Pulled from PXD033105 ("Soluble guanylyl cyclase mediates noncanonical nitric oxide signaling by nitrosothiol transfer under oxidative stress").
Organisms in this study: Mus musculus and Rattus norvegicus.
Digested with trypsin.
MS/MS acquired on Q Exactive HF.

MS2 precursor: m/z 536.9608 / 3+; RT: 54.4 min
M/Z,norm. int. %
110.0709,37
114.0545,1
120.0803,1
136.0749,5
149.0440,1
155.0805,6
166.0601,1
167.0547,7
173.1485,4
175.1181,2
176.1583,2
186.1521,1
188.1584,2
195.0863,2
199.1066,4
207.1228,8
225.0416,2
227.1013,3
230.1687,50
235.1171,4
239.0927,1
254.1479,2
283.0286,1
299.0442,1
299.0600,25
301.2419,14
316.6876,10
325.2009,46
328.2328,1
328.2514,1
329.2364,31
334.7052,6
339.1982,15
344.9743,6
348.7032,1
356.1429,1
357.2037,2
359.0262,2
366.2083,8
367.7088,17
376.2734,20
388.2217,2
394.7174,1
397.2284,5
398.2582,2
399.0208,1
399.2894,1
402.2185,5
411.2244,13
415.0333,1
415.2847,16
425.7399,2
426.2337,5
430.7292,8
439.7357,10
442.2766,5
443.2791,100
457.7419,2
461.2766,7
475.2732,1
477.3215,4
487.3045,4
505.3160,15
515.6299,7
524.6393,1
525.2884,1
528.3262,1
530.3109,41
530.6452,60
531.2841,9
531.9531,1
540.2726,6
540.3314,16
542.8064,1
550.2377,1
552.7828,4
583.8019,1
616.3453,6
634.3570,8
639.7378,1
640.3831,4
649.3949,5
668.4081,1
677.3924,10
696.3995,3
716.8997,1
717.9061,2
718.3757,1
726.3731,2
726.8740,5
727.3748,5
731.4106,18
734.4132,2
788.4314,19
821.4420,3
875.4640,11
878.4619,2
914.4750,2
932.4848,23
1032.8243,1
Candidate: (+229.16)-VNPHGSGPEEK(+229.16) (99%)
PTMs: a TMT 6/10/11-plex tag on the N-terminus and a TMT 6/10/11-plex tag on K11 | Mass error: -4.2 ppm | Intensity explained: 63% | Bonds covered: 10 of 10 | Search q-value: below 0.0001
Explained peaks: 443.2791 (b_2+) | 230.1687 (whole tag) | 110.0709 (imm. H) | 329.2364 (b_1+) | 932.4848 (y_7+) | 376.2734 (y_1+) | 788.4314 (y_5+) | 731.4106 (y_4+) | 367.7088 (b_5++) | 540.3314 (b_3+) | 415.2847 (a_2+) | 505.3160 (y_2+) | 339.1982 (b_4++) | 301.2419 (a_1+) | 411.2244 (b_6++) | 875.4640 (y_6+) | 677.3924 (b_4+) | 439.7357 (b_7++) | 531.2841 (p-NH3+++) | 366.2083 (y_4++) | 430.7292 (b_7-H2O++) | 634.3570 (y_3+) | 207.1228 (int PH-CO) | 616.3453 (y_3-H2O+) | 155.0805 (int GP) | 402.2185 (b_6-H2O++) | 649.3949 (a_4+) | 199.1066 (int PE-CO) | 552.7828 (b_9++) | 235.1171 (int PH) | 487.3045 (y_2-H2O+) | 227.1013 (int PE) | 821.4420 (b_6+) | 914.4750 (y_7-H2O+) | 878.4619 (b_7+) | 357.2037 (y_4-H2O++) | 195.0863 (int HG) | 457.7419 (y_7-H2O++) | 734.4132 (b_5+) | 583.8019 (y_9++) | 394.7174 (y_5++) | 356.1429 (int PEE)